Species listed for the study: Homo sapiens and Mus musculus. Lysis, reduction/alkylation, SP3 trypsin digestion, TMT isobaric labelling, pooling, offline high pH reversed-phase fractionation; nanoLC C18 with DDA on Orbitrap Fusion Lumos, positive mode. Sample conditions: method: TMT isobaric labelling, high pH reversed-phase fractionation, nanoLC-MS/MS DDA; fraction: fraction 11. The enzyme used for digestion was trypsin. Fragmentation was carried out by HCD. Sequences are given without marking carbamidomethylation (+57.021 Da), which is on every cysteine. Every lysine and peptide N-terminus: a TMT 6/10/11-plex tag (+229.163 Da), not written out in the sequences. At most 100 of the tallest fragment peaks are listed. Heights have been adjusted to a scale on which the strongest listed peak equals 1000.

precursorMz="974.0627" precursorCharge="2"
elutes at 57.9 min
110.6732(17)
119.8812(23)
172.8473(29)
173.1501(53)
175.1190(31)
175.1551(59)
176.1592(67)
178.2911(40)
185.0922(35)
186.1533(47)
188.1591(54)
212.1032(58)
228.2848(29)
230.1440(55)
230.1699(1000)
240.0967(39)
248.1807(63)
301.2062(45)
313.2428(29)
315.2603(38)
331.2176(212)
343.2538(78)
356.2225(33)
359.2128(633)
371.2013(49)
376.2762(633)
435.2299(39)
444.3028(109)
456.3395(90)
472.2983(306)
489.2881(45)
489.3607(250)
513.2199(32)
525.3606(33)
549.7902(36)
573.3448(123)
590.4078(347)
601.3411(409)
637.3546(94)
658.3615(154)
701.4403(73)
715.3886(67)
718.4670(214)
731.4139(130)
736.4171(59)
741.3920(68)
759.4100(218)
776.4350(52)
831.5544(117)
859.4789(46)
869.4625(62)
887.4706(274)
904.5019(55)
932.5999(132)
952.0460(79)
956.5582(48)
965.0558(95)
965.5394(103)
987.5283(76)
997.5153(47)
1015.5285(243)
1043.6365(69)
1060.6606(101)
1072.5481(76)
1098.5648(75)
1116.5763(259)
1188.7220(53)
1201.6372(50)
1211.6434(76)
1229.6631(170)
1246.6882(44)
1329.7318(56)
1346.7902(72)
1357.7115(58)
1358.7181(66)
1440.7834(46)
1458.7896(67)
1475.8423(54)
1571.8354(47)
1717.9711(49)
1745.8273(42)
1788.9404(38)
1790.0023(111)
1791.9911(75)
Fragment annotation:
230.1699 → intact tag
331.2176 → a1+
359.2128 → b1+
376.2762 → y1+
444.3028 → a2+
472.2983 → b2+
489.3607 → y2+
573.3448 → a3+
590.4078 → y3+
601.3411 → b3+
658.3615 → b4+
701.4403 → y4-NH3+
718.4670 → y4+
731.4139 → a5+
741.3920 → b5-H2O+
759.4100 → b5+
831.5544 → y5+
859.4789 → a6+
869.4625 → b6-H2O+
887.4706 → b6+
932.5999 → y6+
965.0558 → precursor-H2O++
987.5283 → a7+
997.5153 → b7-H2O+
1015.5285 → b7+
1043.6365 → y7-NH3+
1060.6606 → y7+
1098.5648 → b8-H2O+
1116.5763 → b8+
1188.7220 → y8+
1211.6434 → b9-H2O+
1229.6631 → b9+
1329.7318 → a10+
1346.7902 → y10+
1357.7115 → b10+
1358.7181 → b10+ iso1
1475.8423 → y11+
1571.8354 → b12+
Top candidate: ELEGTQQTLQTIK - secure
Elemental formula: C79[13C]8H149N19[15N]2O28 | Calculated mass: 1946.1090 Da | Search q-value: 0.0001 | Source protein: Golgin subfamily A member 3 (Golga3, P55937) | Neutral mass: 1946.111 Da | Order not shown by the fragments: none